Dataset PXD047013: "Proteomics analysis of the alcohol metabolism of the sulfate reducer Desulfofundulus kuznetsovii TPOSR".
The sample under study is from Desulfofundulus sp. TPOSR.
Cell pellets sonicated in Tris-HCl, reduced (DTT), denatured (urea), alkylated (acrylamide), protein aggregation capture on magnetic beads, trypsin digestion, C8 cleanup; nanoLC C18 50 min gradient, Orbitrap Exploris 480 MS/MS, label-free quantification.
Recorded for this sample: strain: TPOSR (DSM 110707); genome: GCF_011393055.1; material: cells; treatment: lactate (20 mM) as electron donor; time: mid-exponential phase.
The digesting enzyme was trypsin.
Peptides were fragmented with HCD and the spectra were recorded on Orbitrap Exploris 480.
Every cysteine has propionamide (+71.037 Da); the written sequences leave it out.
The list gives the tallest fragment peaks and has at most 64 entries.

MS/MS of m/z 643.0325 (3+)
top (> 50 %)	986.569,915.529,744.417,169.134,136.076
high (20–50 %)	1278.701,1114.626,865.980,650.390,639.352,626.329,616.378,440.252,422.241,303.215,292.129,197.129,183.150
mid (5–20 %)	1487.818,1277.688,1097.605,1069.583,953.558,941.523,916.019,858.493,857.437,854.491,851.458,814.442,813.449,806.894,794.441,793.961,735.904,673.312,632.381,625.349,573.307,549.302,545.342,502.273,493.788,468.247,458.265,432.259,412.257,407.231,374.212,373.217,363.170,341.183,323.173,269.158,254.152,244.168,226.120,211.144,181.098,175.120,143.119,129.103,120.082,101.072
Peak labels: [(175.120, "y1+ +R"), (303.215, "y2+ +K"), (432.259, "y3+ +E"), (545.342, "y4+ +I"), (616.378, "y5+ +A"), (373.217, "y6++ +E"), (915.529, "y8+ +GI"), (458.265, "y8++"), (986.569, "y9+ +A"), (493.788, "y9++"), (1114.626, "y10+ +Q"), (1277.688, "y11+ +Y"), (639.352, "y11++"), (1487.818, "y13+ +PI"), (744.417, "y13++"), (793.961, "y14++ +V"), (865.980, "y16++ +GS"), (197.129, "b2+ +PV"), (254.152, "b3+ +G"), (341.183, "b4+ +S"), (440.252, "b5+ +V"), (650.390, "b7+ +PI"), (813.449, "b8+ +Y"), (941.523, "b9+ +Q"), (1069.583, "b11+ +AG"), (1097.605, "y10-NH3+"), (549.302, "y10-NH3++"), (735.904, "y13-NH3++"), (323.173, "b4-H2O+"), (422.241, "b5-H2O+"), (632.381, "b7-H2O+"), (169.134, "a2+"), (412.257, "a5+"), (183.150, "int PI-CO"), (211.144, "int PI"), (292.129, "int YQ"), (363.170, "int YQA"), (374.212, "int PIY"), (573.307, "int PIYQA"), (101.072, "immonium Q"), (136.076, "immonium Y"), (1278.701, "y11+ iso1")]
Assignment: PVGSVPIYQAGIEAIEKR
Confidence: secure
Mods: none | Share of listed intensity explained: 80% | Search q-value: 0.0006 | Specificity: one end was not made by the enzyme | Order not shown by the fragments: P1-V2, P6-I7